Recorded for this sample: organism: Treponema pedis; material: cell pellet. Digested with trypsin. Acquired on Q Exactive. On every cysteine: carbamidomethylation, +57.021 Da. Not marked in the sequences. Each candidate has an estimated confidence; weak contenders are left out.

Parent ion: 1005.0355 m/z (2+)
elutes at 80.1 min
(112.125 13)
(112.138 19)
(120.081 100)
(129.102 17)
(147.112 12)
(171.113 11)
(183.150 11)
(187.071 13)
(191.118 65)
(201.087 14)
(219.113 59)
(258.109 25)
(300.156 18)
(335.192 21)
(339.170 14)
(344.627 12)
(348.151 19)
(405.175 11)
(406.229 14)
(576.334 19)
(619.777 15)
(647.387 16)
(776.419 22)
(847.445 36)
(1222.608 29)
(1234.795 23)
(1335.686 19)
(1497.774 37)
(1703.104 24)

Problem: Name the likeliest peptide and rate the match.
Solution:
1. FAEGIGVLDLFAEAGLASTK [near certain]

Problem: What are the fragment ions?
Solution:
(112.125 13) ?
(112.138 19) ?
(120.081 100) immonium F
(129.102 17) y1-H2O
(147.112 12) y1
(171.113 11) internal-GI
(183.150 11) ?
(187.071 13) internal-EG
(191.118 65) a2
(201.087 14) internal-AE
(219.113 59) b2
(258.109 25) internal-AEG
(300.156 18) internal-EGI
(335.192 21) y3
(339.170 14) ?
(344.627 12) ?
(348.151 19) b3
(405.175 11) b4
(406.229 14) y4
(576.334 19) y6
(619.777 15) ?
(647.387 16) ?
(776.419 22) y8
(847.445 36) y9
(1222.608 29) y12
(1234.795 23) ?
(1335.686 19) ?
(1497.774 37) ?
(1703.104 24) ?

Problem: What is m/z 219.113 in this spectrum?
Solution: The peak at m/z 219.113 is b2: the first 2 residues (FA), charge 1+.